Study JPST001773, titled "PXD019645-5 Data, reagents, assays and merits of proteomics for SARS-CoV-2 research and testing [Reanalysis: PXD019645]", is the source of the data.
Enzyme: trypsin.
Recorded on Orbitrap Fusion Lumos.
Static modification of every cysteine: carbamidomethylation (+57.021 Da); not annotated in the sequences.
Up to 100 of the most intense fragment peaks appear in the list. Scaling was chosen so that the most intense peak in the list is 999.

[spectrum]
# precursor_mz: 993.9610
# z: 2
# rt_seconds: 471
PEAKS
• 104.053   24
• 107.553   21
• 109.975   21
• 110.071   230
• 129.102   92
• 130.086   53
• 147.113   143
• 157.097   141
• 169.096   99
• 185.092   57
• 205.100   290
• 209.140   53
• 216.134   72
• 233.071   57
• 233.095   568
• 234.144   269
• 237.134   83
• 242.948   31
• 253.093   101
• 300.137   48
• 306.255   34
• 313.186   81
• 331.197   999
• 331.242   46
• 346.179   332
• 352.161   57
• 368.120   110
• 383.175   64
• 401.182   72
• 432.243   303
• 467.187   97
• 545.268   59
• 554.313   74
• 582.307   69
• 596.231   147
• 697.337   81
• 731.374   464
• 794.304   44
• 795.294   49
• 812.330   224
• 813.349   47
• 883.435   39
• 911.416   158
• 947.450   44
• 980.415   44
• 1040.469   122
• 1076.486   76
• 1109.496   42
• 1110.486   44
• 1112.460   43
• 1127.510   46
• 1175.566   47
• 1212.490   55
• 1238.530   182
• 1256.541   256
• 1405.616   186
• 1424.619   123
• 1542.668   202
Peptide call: TMIVHDDVESEPAMTPSK
Match probability: 0.99
Theoretical neutral mass: 1985.9074 Da; Precursor mass error: +0.0 ppm; Intensity explained: 87%; Bonds covered: 15 of 17; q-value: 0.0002; Order not fixed by the main ion series: T1-M2, P12-A13
Labelled peaks:
147.11: y1
234.14: y2
331.20: y3
432.24: y4
731.37: y7
947.45: y9
1076.49: y10
1175.57: y11
1405.62: y13
1542.67: y14
233.10: b2
346.18: b3
582.31: b5
697.34: b6
911.42: b8
1040.47: b9
1127.51: b10
1256.54: b11
1424.62: b13
129.10: y1-H2O
130.09: y1-NH3
216.13: y2-H2O
313.19: y3-H2O
545.27: y5-H2O
1109.50: b10-H2O
1238.53: b11-H2O
205.10: a2
554.31: a5
883.44: a8
157.10: internal-PS-CO
169.10: internal-PA
185.09: internal-PS
209.14: internal-VH-CO
237.13: internal-VH
253.09: internal-HD
300.14: internal-PAM
352.16: internal-VHD
368.12: internal-HDD
401.18: internal-PAMT
467.19: internal-VHDD
104.05: immonium M
110.07: immonium H